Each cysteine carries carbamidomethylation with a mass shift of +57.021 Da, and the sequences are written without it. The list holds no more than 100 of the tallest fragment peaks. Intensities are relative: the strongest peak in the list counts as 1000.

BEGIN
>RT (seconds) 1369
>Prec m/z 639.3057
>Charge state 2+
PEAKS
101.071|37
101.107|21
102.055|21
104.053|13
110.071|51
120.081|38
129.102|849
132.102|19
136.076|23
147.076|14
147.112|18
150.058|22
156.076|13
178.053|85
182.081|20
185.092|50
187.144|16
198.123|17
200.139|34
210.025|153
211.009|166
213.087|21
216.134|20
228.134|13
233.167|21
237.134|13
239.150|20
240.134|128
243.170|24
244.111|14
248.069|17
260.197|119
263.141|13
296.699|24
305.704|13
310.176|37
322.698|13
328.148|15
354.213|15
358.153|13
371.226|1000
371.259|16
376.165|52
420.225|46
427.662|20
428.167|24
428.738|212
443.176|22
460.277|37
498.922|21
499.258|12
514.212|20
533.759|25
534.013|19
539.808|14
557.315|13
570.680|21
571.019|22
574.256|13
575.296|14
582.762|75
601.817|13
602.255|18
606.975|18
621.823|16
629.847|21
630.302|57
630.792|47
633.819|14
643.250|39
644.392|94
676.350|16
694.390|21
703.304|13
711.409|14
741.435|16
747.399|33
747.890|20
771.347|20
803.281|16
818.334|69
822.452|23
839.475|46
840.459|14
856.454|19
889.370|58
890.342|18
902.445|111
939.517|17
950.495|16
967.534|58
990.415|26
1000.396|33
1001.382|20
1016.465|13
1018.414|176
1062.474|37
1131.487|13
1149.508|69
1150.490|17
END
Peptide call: KSCPETDAEKL [very strong]
Chemical formula: C52H88N14O21S | Theoretical neutral mass: 1276.5969 Da | Error: -0.1 ppm | Bond coverage: 9 of 10 | Taxon: Homo sapiens | Stretches of unproven order: P4-E5
Explained peaks: 132.10 is y1, 260.20 is y2, 460.28 is y4, 676.35 is y6, 902.45 is y8, 1062.47 is y9, 1149.51 is y10, 216.13 is b2, 376.17 is b3, 602.26 is b5, 703.30 is b6, 818.33 is b7, 889.37 is b8, 1018.41 is b9, 243.17 is y2-NH3, 371.23 is y3-H2O, 1131.49 is y10-H2O, 198.12 is b2-H2O, 358.15 is b3-H2O, 1000.40 is b9-H2O, 1001.38 is b9-NH3, 101.11 is a1, 990.42 is a9, 630.30 is precursor-H2O^2+, 630.79 is precursor-NH3^2+, 328.15 is int PET, 443.18 is int PETD, 514.21 is int PETDA, 102.06 is immonium E

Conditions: Material from Homo sapiens was analysed. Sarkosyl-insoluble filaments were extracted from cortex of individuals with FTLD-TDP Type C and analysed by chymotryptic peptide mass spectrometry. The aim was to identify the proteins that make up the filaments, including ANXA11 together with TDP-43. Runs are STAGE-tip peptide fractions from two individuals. The sample: material: prefrontal cortex, sarkosyl-insoluble filament extract; clinical group: FTLD-TDP type C; extract: sarkosyl-insoluble, chymotrypsin digest; fraction: 1. The protein sample was treated with chymotrypsin for digestion. The fragmentation method was HCD, and the measurements were made on Q Exactive Plus.